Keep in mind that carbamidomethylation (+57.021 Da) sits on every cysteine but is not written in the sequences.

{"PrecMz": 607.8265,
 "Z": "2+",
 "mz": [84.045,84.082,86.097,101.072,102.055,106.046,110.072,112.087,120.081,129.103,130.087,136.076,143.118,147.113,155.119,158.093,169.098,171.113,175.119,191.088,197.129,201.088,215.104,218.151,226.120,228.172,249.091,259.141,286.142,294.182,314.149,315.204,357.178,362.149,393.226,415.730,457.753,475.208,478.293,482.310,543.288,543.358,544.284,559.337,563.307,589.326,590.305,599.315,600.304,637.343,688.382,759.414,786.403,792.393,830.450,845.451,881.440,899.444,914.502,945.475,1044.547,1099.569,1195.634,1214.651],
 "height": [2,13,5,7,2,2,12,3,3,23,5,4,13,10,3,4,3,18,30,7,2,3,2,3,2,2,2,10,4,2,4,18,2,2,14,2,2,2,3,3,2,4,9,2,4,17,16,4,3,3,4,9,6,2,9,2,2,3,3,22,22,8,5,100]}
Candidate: AVVDAAEQAGKR
Estimated probability: 0.99
Modifications: none | Calculated mass: 1213.6415 Da | Precursor error: -2.5 ppm | Matched intensity: 54% | Bonds covered: 7 of 11 | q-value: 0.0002 | From protein: Hydroxyacylglutathione hydrolase (SRIMR7_17815, A0ABY3Z1S5) | Order taken from the database: A1-V2, Q8-K11
Ion assignments: 84.045 is imm. E-H2O, 84.082 is imm. K-NH3, 101.072 is imm. Q, 102.055 is imm. E, 112.087 is imm. R-NH3, 143.118 is a2, 158.093 is y1-NH3, 171.113 is b2, 175.119 is y1, 286.142 is internal VDA, 357.178 is internal VDAA, 415.730 is y8++, 559.337 is y5, 563.307 is y11-H2O++, 599.315 is precursor-NH3++, 688.382 is y6, 759.414 is y7, 830.450 is y8, 945.475 is y9, 1044.547 is y10, 1214.651 is precursor

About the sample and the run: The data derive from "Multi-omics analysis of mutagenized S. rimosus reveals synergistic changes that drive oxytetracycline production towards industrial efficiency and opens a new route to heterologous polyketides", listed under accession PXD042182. The sample material stems from Streptomyces rimosus subsp. rimosus. Sample details: material: cells. Digestion enzyme: trypsin. Instrument | Q Exactive HF. Multiply charged fragments may be listed at their singly charged m/z, since the data were charge-deconvoluted.